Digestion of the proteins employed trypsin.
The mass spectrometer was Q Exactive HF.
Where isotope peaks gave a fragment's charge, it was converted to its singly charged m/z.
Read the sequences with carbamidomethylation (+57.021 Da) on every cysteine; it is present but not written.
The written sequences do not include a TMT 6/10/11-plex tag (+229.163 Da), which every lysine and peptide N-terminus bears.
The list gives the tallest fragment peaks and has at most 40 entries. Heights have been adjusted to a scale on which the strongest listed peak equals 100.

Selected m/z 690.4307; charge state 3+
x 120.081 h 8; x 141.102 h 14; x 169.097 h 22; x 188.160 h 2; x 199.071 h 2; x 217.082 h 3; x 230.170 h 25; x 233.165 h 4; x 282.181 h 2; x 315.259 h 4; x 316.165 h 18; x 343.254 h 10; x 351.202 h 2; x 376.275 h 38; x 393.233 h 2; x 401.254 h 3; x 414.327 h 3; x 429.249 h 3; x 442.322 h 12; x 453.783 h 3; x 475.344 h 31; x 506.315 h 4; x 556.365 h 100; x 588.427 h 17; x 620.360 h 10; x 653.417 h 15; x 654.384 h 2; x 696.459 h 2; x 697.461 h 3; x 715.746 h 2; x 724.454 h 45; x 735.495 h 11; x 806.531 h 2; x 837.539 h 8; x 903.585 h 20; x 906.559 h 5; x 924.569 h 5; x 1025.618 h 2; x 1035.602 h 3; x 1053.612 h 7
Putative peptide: LVNPALSELPAFLVK (prob. 0.99)
Chemical formula: C93[13C]8H167N19[15N]2O24; Theoretical neutral mass: 2068.2702 Da; Precursor error: +0.0 ppm; Bond coverage: 14 of 14
Ions assigned: 376.275 y1+, 475.344 y2+, 588.427 y3+, 735.495 y4+, 806.531 y5+, 903.585 y6+, 343.254 b1+, 442.322 b2+, 556.365 b3+, 653.417 b4+, 724.454 b5+, 837.539 b6+, 924.569 b7+, 1053.612 b8+, 906.559 b7-H2O+, 1035.602 b8-H2O+, 315.259 a1+, 414.327 a2+, 696.459 a5+, 1025.618 a8+, 141.102 internal-PA-CO, 169.097 internal-PA, 199.071 internal-SE-H2O, 217.082 internal-SE, 282.181 internal-PAL, 316.165 internal-PAF, 429.249 internal-LPAF, 120.081 F immonium, 230.170 intact tag